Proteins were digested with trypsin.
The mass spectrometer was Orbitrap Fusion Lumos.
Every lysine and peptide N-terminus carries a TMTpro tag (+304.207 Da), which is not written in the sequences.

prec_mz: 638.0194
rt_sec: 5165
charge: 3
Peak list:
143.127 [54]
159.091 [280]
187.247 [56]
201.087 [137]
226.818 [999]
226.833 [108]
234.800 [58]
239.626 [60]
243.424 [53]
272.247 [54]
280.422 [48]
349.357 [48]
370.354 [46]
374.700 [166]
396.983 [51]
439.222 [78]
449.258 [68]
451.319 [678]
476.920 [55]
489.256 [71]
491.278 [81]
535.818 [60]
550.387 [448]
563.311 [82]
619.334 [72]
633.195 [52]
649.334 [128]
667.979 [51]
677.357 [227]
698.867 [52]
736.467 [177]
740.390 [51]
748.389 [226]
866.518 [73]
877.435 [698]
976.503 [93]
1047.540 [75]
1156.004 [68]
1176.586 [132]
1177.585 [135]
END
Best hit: GEWAEVAEWVK [firm, 99%]
Theoretical neutral mass: 1911.0387 Da; Error: -1.2 ppm; Backbone bonds with an ion: 9 of 10; Order not shown by the fragments: G1-E2
Fragment assignments: imm. W (159.091), int AE (201.087), y1 (451.319), b2 (491.278), y2 (550.387), b3 (677.357), y3 (736.467), b4 (748.389), b5 (877.435), b6 (976.503), b7 (1047.540), b8 (1176.586), b8 isotope (1177.585)